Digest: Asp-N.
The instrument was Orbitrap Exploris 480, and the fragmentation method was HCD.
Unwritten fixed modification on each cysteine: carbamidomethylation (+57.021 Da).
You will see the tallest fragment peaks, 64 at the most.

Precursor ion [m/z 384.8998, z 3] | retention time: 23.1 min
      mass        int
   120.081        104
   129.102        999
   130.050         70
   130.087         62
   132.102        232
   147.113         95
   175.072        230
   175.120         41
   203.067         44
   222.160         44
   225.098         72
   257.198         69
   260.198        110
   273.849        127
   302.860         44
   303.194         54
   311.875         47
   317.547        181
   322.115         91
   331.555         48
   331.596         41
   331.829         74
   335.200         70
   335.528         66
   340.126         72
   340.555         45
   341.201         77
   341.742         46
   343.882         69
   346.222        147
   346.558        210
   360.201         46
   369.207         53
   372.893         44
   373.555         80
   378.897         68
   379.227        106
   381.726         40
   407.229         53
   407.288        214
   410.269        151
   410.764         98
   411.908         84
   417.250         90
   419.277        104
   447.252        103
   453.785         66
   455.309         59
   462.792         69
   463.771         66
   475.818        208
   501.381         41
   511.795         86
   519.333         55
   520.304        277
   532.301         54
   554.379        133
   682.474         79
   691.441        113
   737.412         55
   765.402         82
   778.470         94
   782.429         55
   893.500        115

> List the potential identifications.
  DSHVRGIKKL	0.99

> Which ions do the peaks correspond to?
ion	m/z
y1	132.102
a2	175.072
y7++	407.288
y9+++	346.558
y8++	475.818
y8+++	317.547
b8	893.500
y2	260.198
precursor-NH3+++	379.227
b8++	447.252
b3-H2O	322.115
b7	765.402
b3	340.126
precursor-H2O+++	378.897
internal RGIK	455.309
a7	737.412
y9++	519.333
b2	203.067
y4	501.381